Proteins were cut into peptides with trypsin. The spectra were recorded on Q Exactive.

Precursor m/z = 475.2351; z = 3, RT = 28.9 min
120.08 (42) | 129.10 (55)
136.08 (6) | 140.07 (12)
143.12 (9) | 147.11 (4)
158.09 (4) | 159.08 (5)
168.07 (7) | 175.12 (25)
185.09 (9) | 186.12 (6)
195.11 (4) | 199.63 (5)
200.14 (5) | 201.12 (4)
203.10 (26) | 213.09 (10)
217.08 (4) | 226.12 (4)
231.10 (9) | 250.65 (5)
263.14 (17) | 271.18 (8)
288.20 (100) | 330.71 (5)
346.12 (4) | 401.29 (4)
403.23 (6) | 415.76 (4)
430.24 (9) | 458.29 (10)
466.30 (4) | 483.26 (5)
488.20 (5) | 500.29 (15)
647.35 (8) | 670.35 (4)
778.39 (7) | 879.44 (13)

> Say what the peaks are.
mz,ion
175.12,y1 +R
288.20,y2 +I
403.23,y3 +D
500.29,y4 +P
250.65,y4^2
647.35,y5 +F
778.39,y6 +M
879.44,y7 +T
231.10,b2 +TE
346.12,b3 +D
158.09,y1-NH3
271.18,y2-NH3
483.26,y4-NH3
213.09,b2-H2O
203.10,a2
200.14,int AK
120.08,immonium F

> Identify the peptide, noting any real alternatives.
TEDAKTMFPDIR
Certainty: firm, 99%
Runners-up: nothing close

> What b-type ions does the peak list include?
b2 and b3.

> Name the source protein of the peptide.
Peroxiredoxin-6 (AA0117_g2422, A0A177E5N4, Alternaria alternata), residues 197 to 208.

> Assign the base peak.
m/z 288.20 = y2; the last 2 residues (IR), charge 1+.

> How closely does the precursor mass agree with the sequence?
Compared with the calculated m/z (475.2344), the error amounts to +1.5 ppm.